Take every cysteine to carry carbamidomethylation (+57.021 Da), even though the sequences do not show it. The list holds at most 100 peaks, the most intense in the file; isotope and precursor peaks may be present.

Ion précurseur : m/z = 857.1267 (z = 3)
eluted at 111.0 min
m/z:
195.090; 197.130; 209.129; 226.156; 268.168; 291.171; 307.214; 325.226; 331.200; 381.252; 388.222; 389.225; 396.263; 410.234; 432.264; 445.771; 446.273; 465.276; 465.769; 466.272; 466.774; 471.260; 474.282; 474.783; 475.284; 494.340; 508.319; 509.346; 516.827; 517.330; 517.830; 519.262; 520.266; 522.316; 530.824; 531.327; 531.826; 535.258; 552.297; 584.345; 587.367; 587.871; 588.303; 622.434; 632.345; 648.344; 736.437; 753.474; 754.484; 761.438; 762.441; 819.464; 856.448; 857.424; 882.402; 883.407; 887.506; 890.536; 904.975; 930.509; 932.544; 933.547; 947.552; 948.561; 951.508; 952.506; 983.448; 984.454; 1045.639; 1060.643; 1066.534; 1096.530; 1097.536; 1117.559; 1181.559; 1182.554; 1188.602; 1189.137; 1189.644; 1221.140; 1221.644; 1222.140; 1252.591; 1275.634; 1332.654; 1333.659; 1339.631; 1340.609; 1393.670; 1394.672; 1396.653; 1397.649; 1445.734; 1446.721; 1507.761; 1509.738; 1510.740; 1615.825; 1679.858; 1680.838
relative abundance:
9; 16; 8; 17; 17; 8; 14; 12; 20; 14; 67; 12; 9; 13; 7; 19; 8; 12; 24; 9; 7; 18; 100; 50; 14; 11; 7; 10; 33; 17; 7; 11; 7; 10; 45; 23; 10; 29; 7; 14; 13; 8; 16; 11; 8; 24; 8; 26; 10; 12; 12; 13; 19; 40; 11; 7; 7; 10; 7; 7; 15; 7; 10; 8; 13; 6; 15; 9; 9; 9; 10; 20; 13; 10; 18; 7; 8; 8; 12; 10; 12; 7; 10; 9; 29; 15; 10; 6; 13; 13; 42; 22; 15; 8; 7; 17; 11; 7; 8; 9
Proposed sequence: KPVALLMHGLLGSADDW[+3.9949]LLM[+15.9949]GPSK
Conf.: 0.90
Runners-up: none found
Molecular formula: C115H189N29O33S2 | Theoretical neutral mass: 2568.3444 Da | Error: +5.4 ppm | Share of listed intensity explained: 72% | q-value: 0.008 | Source protein: Egg-specific protein (693022, Q17219) | Order taken from the database: P22-K24
Annotated peaks: 474.282 b9^2, 388.222 y4, 474.783 b9^2 iso1, 530.824 b10^2, 1396.653 y13, 1332.654 y13-CH4SO, 535.258 y5, 753.474 b7, 465.769 b9-NH3^2, 648.344 y6, 531.327 b10^2 iso1, 1397.649 y13 iso1, 331.200 y3, 445.771 b8^2, 471.260 y5-CH4SO, 1181.559 y10, 1509.738 y14, 226.156 b2, 268.168 int. PVA, 197.130 int. PV, 1333.659 y13-CH4SO iso1, 1445.734 y14-CH4SO, 307.214 b3-H2O, 584.345 y6-CH4SO, 381.252 int. PVAL, 475.284 b9^2 iso2, 587.367 b11^2, 951.508 y8, 465.276 b9-H2O^2, 389.225 y4 iso1, 1221.644 y23^2 iso1, 1189.644 y23-CH4SO^2 iso1, 325.226 b3, 622.434 b6, 1510.740 y14 iso1, 494.340 int. PVALL, 890.536 b8, 947.552 b9, 754.484 b7 iso1, 1066.534 y9, 1221.140 y23^2, 1252.591 y11, 509.346 b5, 522.316 b10-NH3^2, 1117.559 y10-CH4SO, 531.826 b10^2 iso2, 1339.631 y12, 396.263 b4, 466.272 b9-NH3^2 iso1, 1060.643 b10, 1275.634 y12-CH4SO, 195.090 int. HG, 446.273 b8^2 iso1, 1679.858 y16, 587.871 b11^2 iso1, 1188.602 y11-CH4SO, 1189.137 y23-CH4SO^2, 209.129 b2-NH3, 948.561 b9 iso1, 904.975 b17^2, 466.774 b9-NH3^2 iso2, 1182.554 y10 iso1, 1222.140 y23^2 iso2, 887.506 y8-CH4SO, 952.506 y8 iso1

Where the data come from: The biological source of the sample is Bombyx mori. Sample details: material: whole animal; time: egg, freshly laid (white); stage: egg. The peptides result from digestion with trypsin. Instrument: Orbitrap Exploris 480; fragmentation: HCD.